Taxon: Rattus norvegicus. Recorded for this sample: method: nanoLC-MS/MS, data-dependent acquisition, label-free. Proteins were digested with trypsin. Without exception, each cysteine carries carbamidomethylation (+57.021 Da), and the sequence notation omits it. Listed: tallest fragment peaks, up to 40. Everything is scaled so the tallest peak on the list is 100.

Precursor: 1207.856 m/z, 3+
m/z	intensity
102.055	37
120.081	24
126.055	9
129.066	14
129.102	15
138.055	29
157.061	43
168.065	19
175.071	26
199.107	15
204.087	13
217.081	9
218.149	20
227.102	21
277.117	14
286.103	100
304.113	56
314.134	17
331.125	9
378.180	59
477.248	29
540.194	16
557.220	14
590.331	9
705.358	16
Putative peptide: SSEFPESENICDISCDKFLDDELADDIVCAK (confidence 60%); alternatively none of these (confidence 40%)
Neutral mass: 3620.546 Da
Fragment annotation: 102.055 imm(E), 120.081 imm(F), 129.102 y1-H2O, 157.061 b2-H2O, 175.071 b2, 199.107 PE-CO internal, 217.081 SE internal, 218.149 y2, 227.102 PE internal, 277.117 EF internal, 286.103 b3-H2O, 304.113 b3, 314.134 PES internal, 331.125 SEN internal, 378.180 y3, 477.248 y4, 557.220 PESEN internal, 590.331 y5, 705.358 y6